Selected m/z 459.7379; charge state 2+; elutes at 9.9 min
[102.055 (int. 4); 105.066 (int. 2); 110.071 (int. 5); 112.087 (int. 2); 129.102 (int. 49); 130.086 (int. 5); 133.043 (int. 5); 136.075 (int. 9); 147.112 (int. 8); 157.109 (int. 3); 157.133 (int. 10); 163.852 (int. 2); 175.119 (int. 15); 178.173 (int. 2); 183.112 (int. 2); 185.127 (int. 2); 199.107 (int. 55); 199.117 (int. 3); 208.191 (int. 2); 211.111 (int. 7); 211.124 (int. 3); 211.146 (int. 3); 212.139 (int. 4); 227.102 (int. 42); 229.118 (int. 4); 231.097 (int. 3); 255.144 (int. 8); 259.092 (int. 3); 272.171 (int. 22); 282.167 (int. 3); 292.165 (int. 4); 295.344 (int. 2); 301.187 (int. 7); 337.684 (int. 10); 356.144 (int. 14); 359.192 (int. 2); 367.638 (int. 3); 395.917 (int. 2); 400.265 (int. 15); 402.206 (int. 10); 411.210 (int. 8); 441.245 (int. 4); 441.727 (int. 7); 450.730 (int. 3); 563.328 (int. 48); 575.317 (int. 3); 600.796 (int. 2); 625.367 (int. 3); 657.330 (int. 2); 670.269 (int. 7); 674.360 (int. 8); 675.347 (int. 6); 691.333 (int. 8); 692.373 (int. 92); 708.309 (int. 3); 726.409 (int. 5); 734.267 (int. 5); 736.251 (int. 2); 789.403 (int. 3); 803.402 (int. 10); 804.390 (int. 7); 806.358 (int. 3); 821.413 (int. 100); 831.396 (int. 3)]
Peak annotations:
102.06	imm(E)
112.09	imm(R-NH3)
136.08	imm(Y)
157.11	y(1)-H2O
175.12	y(1)
199.11	a(2)
227.10	b(2)
231.10	internal EE-CO
255.14	y(2)-NH3
259.09	internal EE
272.17	y(2)
282.17	y(4) 2+
292.17	internal YK
337.68	y(5)-H2O 2+
356.14	b(3)
400.27	y(3)
402.21	y(6)-H2O 2+
411.21	y(6) 2+
450.73	parent-H2O 2+
563.33	y(4)
674.36	y(5)-H2O
675.35	y(5)-NH3
692.37	y(5)
803.40	y(6)-H2O
804.39	y(6)-NH3
821.41	y(6)
Assignment: PEEYKPR
ID confidence: 99%
Modified residues: none; Formula: C41H63N11O13; Theoretical neutral mass: 917.4607 Da; Share of listed intensity explained: 72%; Backbone bonds with an ion: 6 of 6; Protein: Gelsolin-like protein 1 isoform X1 (LOC116300252, A0A6P8IE70); Protein positions: 162-168; Measured neutral mass: 917.461 Da; Residues whose order the peaks leave open: none

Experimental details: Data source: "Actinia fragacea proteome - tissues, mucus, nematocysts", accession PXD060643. Source species: Actinia fragacea. Peptides were generated by digestion with trypsin. The instrument was Q Exactive HF.